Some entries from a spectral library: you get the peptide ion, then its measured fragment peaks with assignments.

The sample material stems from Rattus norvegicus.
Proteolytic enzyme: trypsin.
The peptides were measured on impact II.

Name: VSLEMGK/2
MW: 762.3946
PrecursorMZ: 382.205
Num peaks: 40
173.123 56
195.872 17
199.103 58
201.124 47
204.134 100 y2
227.115 16
240.101 17
243.137 20
253.096 17
254.111 18
288.084 24
299.156 17
304.156 35
308.088 23
326.108 14
330.163 65 SLE internal
335.173 38 y3
338.939 15
356.168 18
400.719 16
432.688 16
438.213 23
446.204 72 y4-18
454.228 16
464.213 50 y4
485.308 18
496.250 17
510.276 18
536.284 16
558.348 16
577.301 34 y5
596.267 26
598.835 26
608.280 29
628.305 20
646.312 18 y6-18
664.322 74 y6
665.347 34
693.271 17
740.332 16
Match probability: 0.99

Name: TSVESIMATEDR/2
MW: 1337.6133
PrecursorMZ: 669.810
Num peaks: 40
169.093 17
181.094 18
226.085 22
270.141 15 b3-18
288.202 25
338.078 15
343.677 14
355.145 16
368.118 16
381.137 15
387.107 15
387.145 14
417.190 18 b4
421.099 15
425.268 46
427.193 14
476.245 16
486.209 17
510.254 15
520.240 21 y4
523.136 16
553.290 18
584.272 17
586.288 14
591.278 29 y5
638.279 14
661.291 19 precursor-17^2
683.405 16
685.380 30
686.384 75
722.307 100 y6
814.425 60
835.401 18 y7
836.413 40
922.426 80 y8
930.456 17
941.392 33
965.469 15
1051.468 18 y9
1052.460 54
Match probability: 0.99

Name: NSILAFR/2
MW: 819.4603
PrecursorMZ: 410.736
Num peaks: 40
175.120 15 y1
177.100 10
185.053 14 b2-17
191.117 13
197.121 12
217.080 11
235.109 9
251.102 16
253.118 10
253.657 9 y4^2
256.143 9
272.179 8
282.113 8
285.691 8
295.674 9
298.212 8 ILA internal
304.156 12
304.673 13
314.210 10
315.162 9 b3
322.187 12 y2
331.210 15
350.190 11
359.428 15
368.101 9
390.589 11
390.610 9
393.222 35 y3
393.707 10
402.247 28
416.264 14
443.692 8
490.286 11
506.310 100 y4
517.280 12
550.320 8
619.389 44 y5
706.409 39
706.931 9
716.415 16
Match probability: 0.98